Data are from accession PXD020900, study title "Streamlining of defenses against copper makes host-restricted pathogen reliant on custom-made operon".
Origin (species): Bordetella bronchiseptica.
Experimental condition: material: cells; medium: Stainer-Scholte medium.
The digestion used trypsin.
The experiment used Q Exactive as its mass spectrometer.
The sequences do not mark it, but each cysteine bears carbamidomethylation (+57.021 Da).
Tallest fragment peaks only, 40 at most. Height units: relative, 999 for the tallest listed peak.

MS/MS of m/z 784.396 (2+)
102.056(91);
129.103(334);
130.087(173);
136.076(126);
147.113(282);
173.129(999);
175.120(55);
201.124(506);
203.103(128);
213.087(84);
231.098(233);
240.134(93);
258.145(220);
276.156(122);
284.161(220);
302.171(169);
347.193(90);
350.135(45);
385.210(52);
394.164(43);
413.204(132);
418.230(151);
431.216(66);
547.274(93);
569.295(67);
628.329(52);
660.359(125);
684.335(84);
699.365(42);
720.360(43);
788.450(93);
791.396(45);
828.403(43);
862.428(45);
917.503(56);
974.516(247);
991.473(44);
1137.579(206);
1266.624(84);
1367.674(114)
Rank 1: SLTEYGEKLEAAEK (confidence 99%)
Modifications: none
Elemental formula: C68H110N16O26
Calculated monoisotopic mass: 1566.7777 Da
Share of listed intensity explained: 92%
Backbone bonds with an ion: 12 of 13
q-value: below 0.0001
From protein: Chaperone protein DnaK (dnaK, Q7WGI4)
Location: 550-563
Protein's organism: Bordetella bronchiseptica
Stretches of unproven order: S1-L2
Ion assignments:
102.056(91) = Imm-E;
129.103(334) = y1-H2O;
130.087(173) = y1-NH3;
136.076(126) = Imm-Y;
147.113(282) = y1;
173.129(999) = a2;
175.120(55) = ?;
201.124(506) = b2;
203.103(128) = internal TE-CO;
213.087(84) = internal TE-H2O;
231.098(233) = internal TE;
240.134(93) = ?;
258.145(220) = y2-H2O;
276.156(122) = y2;
284.161(220) = b3-H2O;
302.171(169) = b3;
347.193(90) = y3;
350.135(45) = internal EYG;
385.210(52) = internal LEAA;
394.164(43) = internal TEY;
413.204(132) = b4-H2O;
418.230(151) = y4;
431.216(66) = b4;
547.274(93) = y5;
569.295(67) = y10++;
628.329(52) = ?;
660.359(125) = y6;
684.335(84) = y12++;
699.365(42) = ?;
720.360(43) = ?;
788.450(93) = y7;
791.396(45) = ?;
828.403(43) = ?;
862.428(45) = ?;
917.503(56) = y8;
974.516(247) = y9;
991.473(44) = ?;
1137.579(206) = y10;
1266.624(84) = y11;
1367.674(114) = y12